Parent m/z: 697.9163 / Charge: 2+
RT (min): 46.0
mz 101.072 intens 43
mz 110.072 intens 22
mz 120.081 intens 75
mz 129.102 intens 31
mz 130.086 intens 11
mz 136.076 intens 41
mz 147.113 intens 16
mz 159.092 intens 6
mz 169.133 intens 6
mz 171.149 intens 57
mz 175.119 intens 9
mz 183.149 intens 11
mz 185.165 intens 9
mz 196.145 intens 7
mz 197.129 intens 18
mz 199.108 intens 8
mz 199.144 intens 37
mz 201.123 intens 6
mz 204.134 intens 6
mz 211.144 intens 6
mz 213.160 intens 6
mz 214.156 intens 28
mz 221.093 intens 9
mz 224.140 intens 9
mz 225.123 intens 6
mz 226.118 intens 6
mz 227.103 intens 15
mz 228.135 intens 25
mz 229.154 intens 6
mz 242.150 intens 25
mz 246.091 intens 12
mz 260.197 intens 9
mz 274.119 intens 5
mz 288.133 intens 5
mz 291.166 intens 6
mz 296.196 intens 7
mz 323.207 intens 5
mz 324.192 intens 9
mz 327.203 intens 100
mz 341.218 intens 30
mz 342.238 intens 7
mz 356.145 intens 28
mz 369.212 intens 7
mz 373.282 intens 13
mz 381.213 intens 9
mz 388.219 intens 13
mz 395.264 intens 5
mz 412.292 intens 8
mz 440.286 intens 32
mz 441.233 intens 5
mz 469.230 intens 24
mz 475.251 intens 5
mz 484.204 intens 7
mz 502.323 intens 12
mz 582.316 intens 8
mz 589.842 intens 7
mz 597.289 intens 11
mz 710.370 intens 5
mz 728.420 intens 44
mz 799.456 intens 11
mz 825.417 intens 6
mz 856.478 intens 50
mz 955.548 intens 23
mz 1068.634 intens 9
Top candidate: VVQLVGAPEELLK 99%
Modified residues: none
Formula: C64H111N15O19
Theoretical neutral mass: 1393.8181 Da
Precursor mass error: -0.0 ppm
Intensity explained: 58%
Backbone bonds with an ion: 10 of 12
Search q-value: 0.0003
Observed mass: 1393.818 Da
Peak annotations: 147.113 y1, 260.197 y2, 373.282 y3, 502.323 y4, 728.420 y6, 799.456 y7, 856.478 y8, 955.548 y9, 1068.634 y10, 199.144 b2, 327.203 b3, 440.286 b4, 129.102 y1-H2O, 130.086 y1-NH3, 589.842 y11-H2O++, 171.149 a2, 412.292 a4, 226.118 internal GAP, 228.135 internal VGA, 341.218 internal VQL, 356.145 internal PEE, 469.230 internal PEEL, 582.316 internal PEELL, 101.072 Imm-Q

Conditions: The sample was taken from Macrostomum lignano. Recorded for this sample: strain: DV1. Proteolysis: trypsin. Fragmentation was carried out by HCD, with Q Exactive as the instrument.